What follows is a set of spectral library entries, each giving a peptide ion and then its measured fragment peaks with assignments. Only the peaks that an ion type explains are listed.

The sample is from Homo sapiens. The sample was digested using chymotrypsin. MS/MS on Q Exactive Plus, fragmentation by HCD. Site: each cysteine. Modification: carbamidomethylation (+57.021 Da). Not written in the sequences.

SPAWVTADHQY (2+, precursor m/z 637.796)
-----
101.071; 16 imm(Q)
110.072; 60 imm(H)
136.076; 100 imm(Y)
157.097; 58 a2
159.092; 27 imm(W)
182.081; 60 y1
185.092; 84 b2
238.120; 15 b3-H2O
256.129; 84 b3
292.130; 36 y2-H2O
293.112; 15 y2-NH3
414.213; 37 a4
442.208; 38 b4
447.196; 22 y3
541.276; 22 b5
734.309; 51 y6
815.361; 18 y7-H2O
833.379; 50 y7
1019.453; 27 y8
1090.491; 22 y9
-----
Chance of being right: 99%

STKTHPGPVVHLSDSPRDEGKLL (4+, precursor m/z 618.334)
-----
110.072; 100 imm(H)
132.102; 55 y1
189.087; 26 b2
237.134; 26 internal VH
239.114; 46 internal TH
245.186; 54 y2
418.230; 28 b4
489.590; 32 y13(3+)
507.784; 52 y9(2+)
537.278; 40 b5-H2O
555.288; 75 b5
571.309; 71 b11(2+)
587.986; 34 y16(3+)
588.322; 40 y16(3+) iso1
608.816; 43 y11(2+)
613.834; 51 parent-H2O(4+)
614.084; 26 parent-H2O(4+) iso1
627.843; 24 b12(2+)
639.346; 81 y18(3+)
665.358; 32 y12(2+)
685.028; 23 y19(3+)
728.874; 21 b14(2+)
729.380; 25 b14(2+) iso1
733.881; 46 y13(2+)
742.713; 71 b21(3+)
761.404; 22 y21(3+)
780.406; 25 b22(3+)
783.411; 21 y14(2+)
958.521; 38 y18(2+)
1004.536; 23 b10
1216.604; 23 y11
-----
Chance of being right: 99%

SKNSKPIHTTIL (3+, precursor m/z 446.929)
-----
110.071; 51 imm(H)
132.102; 100 y1
198.123; 8 b2-H2O
216.134; 38 b2
245.186; 9 y2
330.177; 7 b3
488.269; 10 b9-H2O(2+)
497.276; 16 b9(2+)
538.795; 54 b10-H2O(2+)
545.304; 8 b5
547.800; 50 b10(2+)
595.341; 15 b11-H2O(2+)
604.343; 10 b11(2+)
-----
Chance of being right: 99%